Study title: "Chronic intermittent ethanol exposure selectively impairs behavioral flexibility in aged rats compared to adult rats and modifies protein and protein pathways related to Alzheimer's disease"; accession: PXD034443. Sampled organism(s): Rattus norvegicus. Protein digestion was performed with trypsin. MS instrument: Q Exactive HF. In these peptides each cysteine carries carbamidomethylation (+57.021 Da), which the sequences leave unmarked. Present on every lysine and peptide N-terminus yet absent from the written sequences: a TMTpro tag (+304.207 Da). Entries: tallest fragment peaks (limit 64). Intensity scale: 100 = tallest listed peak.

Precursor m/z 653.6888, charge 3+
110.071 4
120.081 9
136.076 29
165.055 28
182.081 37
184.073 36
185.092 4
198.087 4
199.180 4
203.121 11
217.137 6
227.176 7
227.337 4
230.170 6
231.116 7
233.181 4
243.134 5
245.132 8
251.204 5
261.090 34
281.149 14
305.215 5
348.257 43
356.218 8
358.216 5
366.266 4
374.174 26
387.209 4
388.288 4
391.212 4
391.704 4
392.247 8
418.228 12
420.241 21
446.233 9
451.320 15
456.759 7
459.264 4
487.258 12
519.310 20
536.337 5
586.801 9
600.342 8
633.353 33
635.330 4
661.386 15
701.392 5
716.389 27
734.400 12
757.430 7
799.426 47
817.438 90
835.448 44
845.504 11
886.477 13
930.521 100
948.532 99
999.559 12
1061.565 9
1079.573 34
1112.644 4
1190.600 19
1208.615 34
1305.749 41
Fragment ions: y1 +Y = 182.081, y2 +V = 281.149, b1 +D = 420.241, b2 +V = 519.310, b3 +N = 633.353, b4 +T = 734.400, b5 +T = 835.448, b6 +I = 948.532, b7 +M = 1079.573, b8 +E = 1208.615, b4-18 = 716.389, b5-18 = 817.438, b6-18 = 930.521, b7-18 = 1061.565, b8-18 = 1190.600, a1 = 392.247, int. LL-28 = 199.180, int. MV-28 = 203.121, int. IM-28 = 217.137, int. LL = 227.176, int. MV = 231.116, int. EL = 243.134, int. IM = 245.132, int. ME = 261.090, int. ELL = 356.218, int. LIM = 358.216, int. IME = 374.174, int. IMEL = 487.258, imm. Y = 136.076, intact tag = 305.215
Likeliest peptide: DVNTTIMELLIMVY
ID confidence: 99%
Calculated mass: 1958.0429 Da
Precursor error: +0.8 ppm
Matched intensity: 66%
Backbone bonds with an ion: 10 of 13
From protein: Phosphoribosyl pyrophosphate synthase-associated protein 2 (Prpsap2, O08618)
Protein positions: 81-94
Peptide ends: one end was not made by the enzyme